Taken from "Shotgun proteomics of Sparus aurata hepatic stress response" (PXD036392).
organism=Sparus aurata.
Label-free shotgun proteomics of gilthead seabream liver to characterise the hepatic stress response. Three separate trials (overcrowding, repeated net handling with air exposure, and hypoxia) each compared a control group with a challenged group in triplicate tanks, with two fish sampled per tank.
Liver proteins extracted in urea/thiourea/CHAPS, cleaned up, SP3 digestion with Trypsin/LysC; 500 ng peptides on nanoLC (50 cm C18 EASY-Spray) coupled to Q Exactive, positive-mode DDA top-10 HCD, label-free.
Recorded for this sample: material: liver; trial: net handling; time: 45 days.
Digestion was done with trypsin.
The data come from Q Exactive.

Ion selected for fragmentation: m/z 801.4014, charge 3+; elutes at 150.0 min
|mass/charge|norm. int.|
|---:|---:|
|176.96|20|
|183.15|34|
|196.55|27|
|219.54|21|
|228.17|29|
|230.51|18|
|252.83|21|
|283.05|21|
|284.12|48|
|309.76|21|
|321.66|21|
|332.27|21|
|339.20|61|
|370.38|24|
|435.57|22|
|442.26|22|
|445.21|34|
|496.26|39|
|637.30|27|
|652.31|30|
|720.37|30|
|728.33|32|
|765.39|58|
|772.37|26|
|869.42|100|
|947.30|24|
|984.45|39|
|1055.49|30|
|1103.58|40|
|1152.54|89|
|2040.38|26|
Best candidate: LAGYFNVPLQFPADPFEAMFK
Confidence in the match: 90%
Modifications: none; Chemical formula: C117H164N24O29S; Monoisotopic mass: 2401.1817 Da; From protein: Glutathione S-transferase kappa (gstk1, A0A671WAQ9); Location: 72-92
Peaks accounted for:
| m/z | ion |
|---|---|
| 869.42 | y7+ |
| 1152.54 | y10+ |
| 339.20 | internal PLQ |
| 765.39 | b7+ |
| 284.12 | internal PAD |
| 1103.58 | b10+ |
| 984.45 | y8+ |
| 496.26 | y4+ |
| 445.21 | internal PFEA |
| 1055.49 | y9+ |
| 772.37 | y6+ |